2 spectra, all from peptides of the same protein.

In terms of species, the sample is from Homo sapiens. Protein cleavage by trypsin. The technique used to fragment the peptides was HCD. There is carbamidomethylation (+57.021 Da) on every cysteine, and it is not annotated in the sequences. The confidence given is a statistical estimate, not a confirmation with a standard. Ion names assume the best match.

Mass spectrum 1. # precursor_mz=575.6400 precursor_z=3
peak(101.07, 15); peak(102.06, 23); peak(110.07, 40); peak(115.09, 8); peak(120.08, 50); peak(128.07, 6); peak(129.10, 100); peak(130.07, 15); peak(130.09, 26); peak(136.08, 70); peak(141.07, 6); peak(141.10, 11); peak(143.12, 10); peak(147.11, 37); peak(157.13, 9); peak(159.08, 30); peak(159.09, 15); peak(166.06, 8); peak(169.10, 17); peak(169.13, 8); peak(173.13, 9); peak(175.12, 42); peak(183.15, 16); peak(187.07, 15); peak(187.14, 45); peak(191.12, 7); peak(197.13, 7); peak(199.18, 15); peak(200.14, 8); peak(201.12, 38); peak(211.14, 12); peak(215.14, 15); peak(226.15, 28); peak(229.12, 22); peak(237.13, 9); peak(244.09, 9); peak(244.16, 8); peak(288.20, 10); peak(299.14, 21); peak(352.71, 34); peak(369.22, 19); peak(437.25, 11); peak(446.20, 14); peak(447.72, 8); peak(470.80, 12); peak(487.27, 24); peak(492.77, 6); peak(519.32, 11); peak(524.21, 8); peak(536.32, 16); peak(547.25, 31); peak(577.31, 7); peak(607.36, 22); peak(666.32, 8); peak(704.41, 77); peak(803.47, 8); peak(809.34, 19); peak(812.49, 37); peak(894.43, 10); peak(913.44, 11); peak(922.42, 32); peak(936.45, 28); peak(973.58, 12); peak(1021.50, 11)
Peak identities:
m/z 175.12: y1 +R
m/z 437.25: y3 +YV
m/z 536.32: y4 +V
m/z 607.36: y5 +A
m/z 704.41: y6 +P
m/z 352.71: y6^2
m/z 803.47: y7 +V
m/z 973.58: y9 +GI
m/z 229.12: b2 +VE
m/z 809.34: b8
m/z 922.42: b9 +I
m/z 1021.50: b10 +V
m/z 201.12: a2
m/z 894.43: a9
m/z 102.06: Imm-E
m/z 110.07: Imm-H
m/z 136.08: Imm-Y
ID: VEAADHQ[Deamidated]GIVPAVYVR
Match probability: 99%
Other candidates: -

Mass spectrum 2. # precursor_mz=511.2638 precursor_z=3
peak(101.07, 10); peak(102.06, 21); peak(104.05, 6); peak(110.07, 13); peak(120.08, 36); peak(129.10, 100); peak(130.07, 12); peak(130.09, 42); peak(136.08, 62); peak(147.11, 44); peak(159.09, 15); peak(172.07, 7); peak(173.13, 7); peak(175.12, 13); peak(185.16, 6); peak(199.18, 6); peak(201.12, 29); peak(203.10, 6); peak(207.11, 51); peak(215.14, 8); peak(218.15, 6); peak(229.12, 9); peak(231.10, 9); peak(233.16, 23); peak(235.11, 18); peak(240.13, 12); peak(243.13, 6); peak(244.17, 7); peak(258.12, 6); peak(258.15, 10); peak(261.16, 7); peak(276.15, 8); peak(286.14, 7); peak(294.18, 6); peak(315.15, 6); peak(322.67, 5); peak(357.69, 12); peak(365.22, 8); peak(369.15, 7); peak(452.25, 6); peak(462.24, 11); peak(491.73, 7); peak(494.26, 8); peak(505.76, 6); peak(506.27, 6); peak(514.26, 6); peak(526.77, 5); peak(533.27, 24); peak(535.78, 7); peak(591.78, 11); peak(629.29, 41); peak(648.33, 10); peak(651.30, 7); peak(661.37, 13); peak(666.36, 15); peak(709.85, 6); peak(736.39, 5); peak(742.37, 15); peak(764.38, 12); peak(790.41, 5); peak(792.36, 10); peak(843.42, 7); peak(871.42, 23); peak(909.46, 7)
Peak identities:
m/z 147.11: y1 +K
m/z 276.15: y2 +E
m/z 462.24: y3 +W
m/z 533.27: y4 +A
m/z 661.37: y5 +K
m/z 790.41: y6 +E
m/z 452.25: y7^2 +L
m/z 709.85: y11^2
m/z 243.13: b2 +LE
m/z 514.26: b4 +RD
m/z 629.29: b5 +D
m/z 315.15: b5^2
m/z 742.37: b6 +L
m/z 871.42: b7 +E
m/z 535.78: b9^2 +KA
m/z 129.10: y1-18
m/z 130.09: y1-17
m/z 258.15: y2-18
m/z 322.67: y5-17^2
m/z 526.77: b9-18^2
m/z 215.14: a2
m/z 843.42: a7
m/z 102.06: Imm-E
m/z 159.09: Imm-W
ID: LERDDLEKAWEK
Match probability: 99%
Other candidates: -

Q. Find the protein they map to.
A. Spectrin alpha chain, erythrocytic 1 (SPTA1, P02549).